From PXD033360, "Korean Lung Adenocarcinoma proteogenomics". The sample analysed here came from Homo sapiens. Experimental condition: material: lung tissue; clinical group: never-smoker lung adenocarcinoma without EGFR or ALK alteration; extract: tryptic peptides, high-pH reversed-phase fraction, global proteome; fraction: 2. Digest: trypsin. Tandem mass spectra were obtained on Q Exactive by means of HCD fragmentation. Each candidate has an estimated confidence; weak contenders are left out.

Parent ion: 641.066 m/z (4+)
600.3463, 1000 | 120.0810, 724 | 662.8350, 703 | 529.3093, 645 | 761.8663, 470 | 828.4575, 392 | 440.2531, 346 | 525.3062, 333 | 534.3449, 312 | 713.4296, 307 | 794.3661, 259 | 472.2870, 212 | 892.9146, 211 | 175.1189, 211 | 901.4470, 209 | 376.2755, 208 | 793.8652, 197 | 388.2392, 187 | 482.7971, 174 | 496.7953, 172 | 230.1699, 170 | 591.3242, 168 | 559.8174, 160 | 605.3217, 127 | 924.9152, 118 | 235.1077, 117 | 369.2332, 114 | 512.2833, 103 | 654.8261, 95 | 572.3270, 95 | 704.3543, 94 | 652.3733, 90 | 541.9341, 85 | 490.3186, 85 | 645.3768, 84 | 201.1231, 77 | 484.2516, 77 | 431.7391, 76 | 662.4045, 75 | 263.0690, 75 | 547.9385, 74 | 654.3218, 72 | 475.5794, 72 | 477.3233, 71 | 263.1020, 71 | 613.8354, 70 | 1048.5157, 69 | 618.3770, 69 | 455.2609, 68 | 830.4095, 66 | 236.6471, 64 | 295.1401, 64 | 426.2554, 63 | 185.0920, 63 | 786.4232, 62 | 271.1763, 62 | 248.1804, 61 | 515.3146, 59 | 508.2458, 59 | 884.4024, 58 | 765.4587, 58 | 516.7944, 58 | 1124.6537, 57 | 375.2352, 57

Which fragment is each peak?
120.0810 (imm. F), 175.1189 (y1), 185.0920 (PS internal), 201.1231 (SI internal), 230.1699 (tag ion), 235.1077 (DF-CO internal), 236.6471 (y4++), 263.0690 (DM[+15.9949] internal), 263.1020 (DF internal), 271.1763 (y2-NH3), 375.2352 (y3), 431.7391 (b5-NH3++), 440.2531 (b5++), 455.2609 (y4-NH3), 472.2870 (y4), 496.7953 (b6++), 512.2833 (y5-NH3), 515.3146 (b2), 516.7944 (b7-NH3++), 525.3062 (b7++), 529.3093 (y5), 600.3463 (y6), 605.3217 (b8++), 652.3733 (b3), 654.3218 (b9-NH3++), 654.8261 (b9-NH3++ isotope), 662.8350 (b9++), 713.4296 (y7), 765.4587 (b4), 793.8652 (b11++), 794.3661 (b11++ isotope), 828.4575 (y8), 924.9152 (b13++)

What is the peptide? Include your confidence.
[+229.1629]-REHINLGC[+57.0215]DM[+15.9949]DFDIAGPSIR 0.99